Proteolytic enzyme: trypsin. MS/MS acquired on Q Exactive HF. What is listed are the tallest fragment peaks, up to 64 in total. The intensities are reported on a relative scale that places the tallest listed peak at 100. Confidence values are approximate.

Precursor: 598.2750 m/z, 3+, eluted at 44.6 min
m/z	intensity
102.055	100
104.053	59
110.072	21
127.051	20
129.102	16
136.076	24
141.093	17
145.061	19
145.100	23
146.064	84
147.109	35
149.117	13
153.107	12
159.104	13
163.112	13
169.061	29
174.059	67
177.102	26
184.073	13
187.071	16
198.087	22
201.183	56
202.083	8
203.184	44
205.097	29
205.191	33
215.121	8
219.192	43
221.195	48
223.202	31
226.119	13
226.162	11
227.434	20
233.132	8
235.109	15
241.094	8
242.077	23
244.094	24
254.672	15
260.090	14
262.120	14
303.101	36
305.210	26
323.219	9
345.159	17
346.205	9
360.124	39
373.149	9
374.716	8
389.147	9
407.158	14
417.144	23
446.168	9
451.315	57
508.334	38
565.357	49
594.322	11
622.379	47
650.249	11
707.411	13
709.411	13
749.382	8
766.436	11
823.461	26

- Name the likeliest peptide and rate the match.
  - (+42.01)-MEGGFGSDFGGSGGGK(+304.21) [confident, 99%]

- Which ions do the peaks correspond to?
  - 102.055: Imm-E
- 104.053: Imm-M
- 146.064: a1
- 174.059: b1
- 184.073: int(GGS-18)
- 202.083: int(GGS)
- 226.162: y1(2+)
- 244.094: int(EGG)
- 254.672: y2(2+)
- 262.120: int(GGF)
- 303.101: b2
- 305.210: tag ion
- 346.205: y5-18(2+)
- 360.124: b3
- 374.716: y6-18(2+)
- 389.147: a4
- 407.158: int(FGSD)
- 417.144: b4
- 451.315: y1
- 508.334: y2
- 565.357: y3
- 622.379: y4
- 709.411: y5
- 766.436: y6
- 823.461: y7

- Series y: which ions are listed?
  y1, y2, y3, y4, y5, y6 and y7.